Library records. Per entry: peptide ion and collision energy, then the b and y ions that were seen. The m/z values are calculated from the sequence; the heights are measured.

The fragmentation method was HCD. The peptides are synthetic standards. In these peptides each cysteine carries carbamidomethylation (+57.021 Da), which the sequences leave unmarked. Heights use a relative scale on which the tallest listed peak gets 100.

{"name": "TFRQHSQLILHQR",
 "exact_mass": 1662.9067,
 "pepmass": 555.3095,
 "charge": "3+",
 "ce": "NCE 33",
 "peak_mz": [175.119, 220.622, 277.164, 303.178, 333.706, 335.675, 379.191, 390.248, 405.224, 440.236, 443.220, 497.793, 499.762, 533.283, 553.320, 556.304, 612.846, 666.405, 670.342, 681.375, 708.403, 757.374, 779.489, 885.433, 907.547, 994.579, 998.517, 1111.601, 1224.685],
 "I": [30, 7, 9, 19, 7, 21, 26, 5, 9, 56, 79, 11, 67, 11, 100, 19, 5, 70, 30, 7, 12, 16, 47, 12, 19, 16, 7, 5, 5],
 "ion": ["y1", "y3(2+)", "y4(2+)", "y2", "y5(2+)", "b5(2+)", "b6(2+)", "y6(2+)", "b3", "y3", "b7(2+)", "y8(2+)", "b8(2+)", "b4", "y4", "b9(2+)", "b10(2+)", "y5", "b5", "b11(2+)", "y11(2+)", "b6", "y6", "b7", "y7", "y8", "b8", "b9", "b10"]}

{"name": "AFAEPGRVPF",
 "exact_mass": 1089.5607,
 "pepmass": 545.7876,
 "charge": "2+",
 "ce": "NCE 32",
 "peak_mz": [166.086, 219.113, 263.139, 290.150, 336.695, 419.193, 575.330, 672.383, 729.368, 801.425, 828.436, 872.462],
 "I": [2, 38, 9, 19, 16, 2, 4, 100, 4, 14, 3, 32],
 "ion": ["y1", "b2", "y2", "b3", "y6(2+)", "b4", "y5", "y6", "b7", "y7", "b8", "y8"]}

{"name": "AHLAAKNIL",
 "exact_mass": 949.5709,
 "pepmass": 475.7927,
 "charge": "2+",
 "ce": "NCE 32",
 "peak_mz": [132.102, 209.103, 245.186, 296.682, 322.187, 353.703, 359.229, 393.224, 410.245, 440.274, 464.262, 487.324, 558.361, 592.357, 629.398, 706.399, 742.482, 819.484],
 "I": [5, 100, 7, 1, 28, 6, 2, 9, 7, 13, 10, 8, 7, 9, 14, 6, 17, 2],
 "ion": ["y1", "b2", "y2", "b6(2+)", "b3", "b7(2+)", "y3", "b4", "b8(2+)", "y8(2+)", "b5", "y4", "y5", "b6", "y6", "b7", "y7", "b8"]}

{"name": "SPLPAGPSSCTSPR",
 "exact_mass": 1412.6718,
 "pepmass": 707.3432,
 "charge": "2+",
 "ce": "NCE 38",
 "peak_mz": [175.119, 185.092, 272.172, 298.176, 359.204, 395.229, 446.203, 460.251, 474.714, 558.759, 620.282, 707.372, 794.346, 891.399, 948.420, 1019.457, 1116.510, 1229.594],
 "I": [9, 46, 8, 14, 5, 2, 14, 6, 7, 24, 7, 19, 12, 32, 60, 40, 100, 11],
 "ion": ["y1", "b2", "y2", "b3", "y3", "b4", "y8(2+)", "y4", "y9(2+)", "y11(2+)", "y5", "b8", "y7", "y8", "y9", "y10", "y11", "y12"]}

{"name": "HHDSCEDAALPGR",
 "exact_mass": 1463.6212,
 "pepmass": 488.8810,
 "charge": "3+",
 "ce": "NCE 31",
 "peak_mz": [165.100, 175.119, 221.642, 232.140, 239.096, 275.125, 319.111, 329.193, 383.632, 390.152, 441.146, 442.277, 476.664, 512.183, 513.314, 584.352, 637.215, 699.378, 766.257, 828.421, 881.284, 952.321, 1023.358],
 "I": [11, 17, 4, 5, 2, 12, 8, 100, 12, 5, 73, 44, 27, 4, 58, 33, 11, 22, 7, 4, 15, 7, 14],
 "ion": ["y3(2+)", "y1", "y4(2+)", "y2", "b4(2+)", "b2", "b5(2+)", "y3", "b6(2+)", "b3", "b7(2+)", "y4", "b8(2+)", "b9(2+)", "y5", "y6", "b5", "y7", "b6", "y8", "b7", "b8", "b9"]}

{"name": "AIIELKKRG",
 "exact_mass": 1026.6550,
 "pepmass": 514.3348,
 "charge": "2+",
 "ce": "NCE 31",
 "peak_mz": [185.128, 232.140, 298.213, 301.211, 360.235, 365.732, 422.274, 427.255, 476.819, 478.816, 488.330, 601.414, 730.457, 843.541],
 "I": [35, 5, 11, 5, 11, 8, 100, 14, 5, 19, 19, 30, 46, 51],
 "ion": ["b2", "y2", "b3", "y5(2+)", "y3", "y6(2+)", "y7(2+)", "b4", "b8(2+)", "y8(2+)", "y4", "y5", "y6", "y7"]}

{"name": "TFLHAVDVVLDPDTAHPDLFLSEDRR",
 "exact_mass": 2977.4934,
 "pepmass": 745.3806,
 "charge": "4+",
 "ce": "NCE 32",
 "peak_mz": [166.114, 175.119, 249.123, 331.220, 392.703, 442.237, 446.247, 462.237, 491.771, 499.266, 518.283, 519.599, 557.941, 570.303, 575.796, 590.292, 624.323, 628.634, 666.329, 669.372, 692.852, 728.371, 778.894, 784.399, 827.419, 836.408, 866.439, 883.467, 884.934, 942.448, 982.536, 998.990, 1035.558, 1048.524, 1095.620, 1102.555, 1155.572, 1210.647, 1240.624, 1247.638, 1594.811],
 "I": [11, 10, 6, 12, 3, 4, 2, 5, 2, 10, 6, 5, 2, 17, 1, 49, 33, 8, 1, 10, 15, 10, 35, 25, 2, 17, 2, 42, 100, 18, 24, 13, 6, 4, 3, 1, 2, 8, 1, 3, 1],
 "ion": ["y2(2+)", "y1", "b2", "y2", "b7(2+)", "b8(2+)", "y3", "y11(3+)", "b9(2+)", "b4", "y8(2+)", "y13(3+)", "y14(3+)", "b5", "y9(2+)", "y15(3+)", "y10(2+)", "y16(3+)", "y17(3+)", "b6", "y11(2+)", "y12(2+)", "y13(2+)", "b7", "y22(3+)", "y14(2+)", "b16(2+)", "b8", "y15(2+)", "y16(2+)", "b9", "y17(2+)", "y8", "y18(2+)", "b10", "b20(2+)", "y20(2+)", "b11", "y22(2+)", "y10", "b15"]}

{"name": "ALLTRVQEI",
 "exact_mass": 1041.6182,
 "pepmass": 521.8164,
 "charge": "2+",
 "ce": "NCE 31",
 "peak_mz": [132.102, 185.128, 261.145, 298.213, 429.756, 555.361, 644.373, 654.430, 745.420, 782.488, 858.504, 911.531, 971.588],
 "I": [10, 32, 2, 3, 1, 7, 8, 6, 55, 19, 100, 14, 4],
 "ion": ["y1", "b2", "y2", "b3", "y7(2+)", "b5", "y5", "b6", "y6", "b7", "y7", "b8", "y8"]}

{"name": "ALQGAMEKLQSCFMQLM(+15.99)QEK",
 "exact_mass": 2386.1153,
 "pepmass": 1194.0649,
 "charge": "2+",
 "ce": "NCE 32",
 "peak_mz": [185.128, 276.155, 313.187, 370.208, 404.214, 441.246, 551.249, 572.286, 664.333, 701.329, 792.392, 829.424, 923.432, 942.508, 1037.975, 1157.598, 1158.546, 1317.564, 1445.622, 1558.706, 1595.738, 1723.796, 1815.844, 1836.880],
 "I": [17, 28, 70, 23, 45, 70, 100, 32, 58, 45, 34, 23, 38, 93, 24, 20, 22, 53, 74, 46, 29, 26, 28, 26],
 "ion": ["b2", "y2", "b3", "b4", "y3", "b5", "y4", "b6", "y5", "b7", "y6", "b8", "y7", "b9", "y17(2+)", "b11", "y19(2+)", "y10", "y11", "y12", "b14", "b15", "y14", "b16"]}

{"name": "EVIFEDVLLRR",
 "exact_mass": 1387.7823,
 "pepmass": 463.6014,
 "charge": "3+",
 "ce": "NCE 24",
 "peak_mz": [175.119, 229.118, 328.732, 386.245, 450.767, 524.301, 580.843, 630.377],
 "I": [1, 5, 6, 9, 31, 100, 46, 1],
 "ion": ["y1", "b2", "y5(2+)", "y6(2+)", "y7(2+)", "y8(2+)", "y9(2+)", "y10(2+)"]}

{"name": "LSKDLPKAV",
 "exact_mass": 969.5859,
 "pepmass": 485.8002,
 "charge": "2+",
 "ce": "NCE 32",
 "peak_mz": [118.086, 189.123, 201.123, 317.218, 327.695, 329.218, 385.742, 391.742, 414.271, 427.261, 429.258, 444.245, 527.355, 557.329, 642.382, 654.382, 770.477, 782.477, 853.514, 857.509],
 "I": [34, 59, 27, 17, 3, 6, 40, 17, 100, 37, 53, 48, 25, 54, 53, 19, 43, 13, 4, 47],
 "ion": ["y1", "y2", "b2", "y3", "b6(2+)", "b3", "y7(2+)", "b7(2+)", "y4", "b8(2+)", "y8(2+)", "b4", "y5", "b5", "y6", "b6", "y7", "b7", "b8", "y8"]}